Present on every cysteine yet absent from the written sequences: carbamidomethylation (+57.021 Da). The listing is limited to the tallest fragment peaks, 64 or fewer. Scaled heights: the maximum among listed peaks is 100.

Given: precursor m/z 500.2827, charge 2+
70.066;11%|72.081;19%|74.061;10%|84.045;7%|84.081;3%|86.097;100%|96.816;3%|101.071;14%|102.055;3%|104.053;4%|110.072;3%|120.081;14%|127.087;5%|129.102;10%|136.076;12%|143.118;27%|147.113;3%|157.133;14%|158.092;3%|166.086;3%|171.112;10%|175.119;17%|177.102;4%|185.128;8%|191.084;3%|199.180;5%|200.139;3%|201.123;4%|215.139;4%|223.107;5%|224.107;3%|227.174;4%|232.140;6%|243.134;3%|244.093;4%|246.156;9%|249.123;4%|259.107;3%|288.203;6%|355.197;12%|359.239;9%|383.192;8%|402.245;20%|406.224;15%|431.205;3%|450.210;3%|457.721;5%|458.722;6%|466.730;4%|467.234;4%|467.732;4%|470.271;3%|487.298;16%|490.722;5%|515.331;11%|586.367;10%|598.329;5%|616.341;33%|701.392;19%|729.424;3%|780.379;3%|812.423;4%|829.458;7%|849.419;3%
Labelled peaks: 175.119 [y1 +R], 232.140 [y2 +G], 402.245 [y4 +GL], 515.331 [y5 +L], 586.367 [y6 +A], 701.392 [y7 +D], 829.458 [y8 +Q], 171.112 [b2 +GL], 158.092 [y1-NH3], 812.423 [y8-NH3], 406.224 [y8-H2O++], 143.118 [a2], 157.133 [int AL-CO], 185.128 [int AL], 244.093 [int QD], 84.045 [imm. Q-NH3], 86.097 [imm. L/I], 101.071 [imm. Q]
Likeliest peptide: GLQDALGLGR
Confidence in the match: 0.99
Modified residues: none; Formula: C42H74N14O14; Monoisotopic mass: 998.5509 Da; Precursor error: -0.0 ppm; Share of listed intensity explained: 50%; Backbone bonds with an ion: 7 of 9; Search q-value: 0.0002; Precursor neutral mass: 998.551 Da

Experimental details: The study examines how naturally resistant marine Synechococcus cyanobacteria resist infection by specialist and generalist cyanophages, and whether resistance acts outside the cell (blocking entry) or inside it (arrest during infection). Proteomics was run on cyanobacterial cultures infected with cyanophages, plus an uninfected culture. Proteolysis was carried out with trypsin. Instrument used: Q Exactive. Fragmentation used: HCD.